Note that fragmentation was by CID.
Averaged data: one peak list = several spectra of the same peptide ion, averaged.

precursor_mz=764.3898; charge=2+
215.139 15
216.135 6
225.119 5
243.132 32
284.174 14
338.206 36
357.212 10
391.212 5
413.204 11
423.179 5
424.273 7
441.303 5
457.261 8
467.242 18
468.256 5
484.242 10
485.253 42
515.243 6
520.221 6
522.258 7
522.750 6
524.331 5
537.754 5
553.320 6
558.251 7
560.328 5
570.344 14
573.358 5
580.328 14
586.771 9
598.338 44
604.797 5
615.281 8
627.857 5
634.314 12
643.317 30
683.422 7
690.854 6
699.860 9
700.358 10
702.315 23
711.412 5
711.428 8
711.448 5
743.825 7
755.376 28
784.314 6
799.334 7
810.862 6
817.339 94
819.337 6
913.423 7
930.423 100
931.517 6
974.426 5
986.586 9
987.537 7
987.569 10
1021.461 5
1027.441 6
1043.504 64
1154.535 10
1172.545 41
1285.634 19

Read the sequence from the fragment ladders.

Converting the precursor at m/z 764.3898 (2+) to neutral mass gives 1526.765 Da.

y ladder (C-terminus first), start = water + proton (19.018):
y2 284.174: +265.156 = a gap, perhaps H + K
y3 413.204: +129.030 = E
y4 484.242: +71.038 = A
y5 615.281: +131.039 = M
y6 702.315: +87.034 = S
y7 817.339: +115.024 = D
y8 930.423: +113.084 = L/I
y9 1043.504: +113.081 = L/I
y10 1172.545: +129.041 = E
y11 1285.634: +113.089 = L/I
Subtracting the last y ion from MH+: 242.14 = a gap, perhaps E + L/I, or K + N

The b ions, taken from the N-terminus, build up from a proton (1.007):
b2 243.132: +242.125 = a gap, perhaps E + L/I, or K + N
b4 485.253: +242.121 = a gap, perhaps E + L/I, or K + N, or N + Q
b5 598.338: +113.085 = L/I
b6 711.428: +113.090 = L/I

Reading, N- to C-terminus: [242.125 Da]LELLDSMAE[265.156 Da] (unresolved stretches are given as masses). Any L could be I.

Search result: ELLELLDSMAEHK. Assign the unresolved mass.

The gap of 242.125 is EL, calculated 242.127.
The gap of 265.156 is HK, calculated 265.154.
Peptide mass: 1526.765 Da (calculated).

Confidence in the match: 0.99
Fragment ions: a(2) 215.139, b(2)-H2O 225.119, b(2) 243.132, y(2) 284.174, b(3)-H2O 338.206, y(3) 413.204, a(4) 457.261, b(4)-H2O 467.242, y(4) 484.242, b(4) 485.253, y(9)(2+) 522.258, a(5) 570.344, b(5)-H2O 580.328, y(10)(2+) 586.771, b(5) 598.338, y(5) 615.281, y(11)-H2O(2+) 634.314, y(11)(2+) 643.317, a(6) 683.422, y(12)-H2O(2+) 690.854, y(12)(2+) 699.860, y(12)(2+) 13C 700.358, y(6) 702.315, b(6) 711.428, prec-H2O(2+) 755.376, y(7)-H2O 799.334, y(7) 817.339, y(8) 930.423, y(9) 1043.504, y(10)-H2O 1154.535, y(10) 1172.545, y(11) 1285.634